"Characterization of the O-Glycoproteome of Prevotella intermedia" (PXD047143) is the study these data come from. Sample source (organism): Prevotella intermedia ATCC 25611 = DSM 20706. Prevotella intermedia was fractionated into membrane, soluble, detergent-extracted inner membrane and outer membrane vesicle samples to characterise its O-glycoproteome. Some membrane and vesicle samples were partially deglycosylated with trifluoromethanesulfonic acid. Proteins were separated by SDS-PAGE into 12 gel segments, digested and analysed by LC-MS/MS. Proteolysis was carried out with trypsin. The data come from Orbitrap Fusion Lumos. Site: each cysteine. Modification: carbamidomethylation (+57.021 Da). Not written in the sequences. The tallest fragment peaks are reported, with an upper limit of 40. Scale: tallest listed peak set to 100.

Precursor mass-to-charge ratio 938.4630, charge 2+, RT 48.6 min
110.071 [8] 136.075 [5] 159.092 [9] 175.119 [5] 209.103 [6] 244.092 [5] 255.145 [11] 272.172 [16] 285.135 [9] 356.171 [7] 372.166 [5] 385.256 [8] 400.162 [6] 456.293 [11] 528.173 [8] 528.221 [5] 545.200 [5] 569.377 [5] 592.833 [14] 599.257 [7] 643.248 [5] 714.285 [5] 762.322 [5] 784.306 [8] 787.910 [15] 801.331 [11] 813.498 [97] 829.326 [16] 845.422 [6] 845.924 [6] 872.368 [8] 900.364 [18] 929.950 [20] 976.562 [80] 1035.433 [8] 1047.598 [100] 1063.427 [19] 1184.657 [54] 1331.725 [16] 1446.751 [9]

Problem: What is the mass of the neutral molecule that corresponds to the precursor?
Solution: Computed: 1874.911 Da. Method: (m/z − 1.00728) × 2.

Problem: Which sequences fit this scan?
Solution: WDGADFHAYPFIALPR, probability 99%

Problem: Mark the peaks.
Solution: y1 = 175.119, y2 = 272.172, y3 = 385.256, y4 = 456.293, y5 = 569.377, y7 = 813.498, y8 = 976.562, y9 = 1047.598, y10 = 1184.657, y10^2 = 592.833, y11 = 1331.725, y12 = 1446.751, y14^2 = 787.910, y15^2 = 845.422, b5 = 545.200, b7 = 829.326, b8 = 900.364, b9 = 1063.427, y2-NH3 = 255.145, a7 = 801.331, a8 = 872.368, a9 = 1035.433, parent-NH3^2 = 929.950, int HA = 209.103, int DGA = 244.092, int FH = 285.135, int FHA = 356.171, int HAY = 372.166, int DFH = 400.162, immonium H = 110.071, immonium Y = 136.075, immonium W = 159.092, y15^2+i = 845.924

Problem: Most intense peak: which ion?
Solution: The ion y9 accounts for m/z 1047.598: the last 9 residues (AYPFIALPR), charge 1+.

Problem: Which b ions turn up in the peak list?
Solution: b5, b7, b8 and b9.

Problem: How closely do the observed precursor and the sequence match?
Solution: By calculation the m/z is 938.4625, which means an error of +0.6 ppm.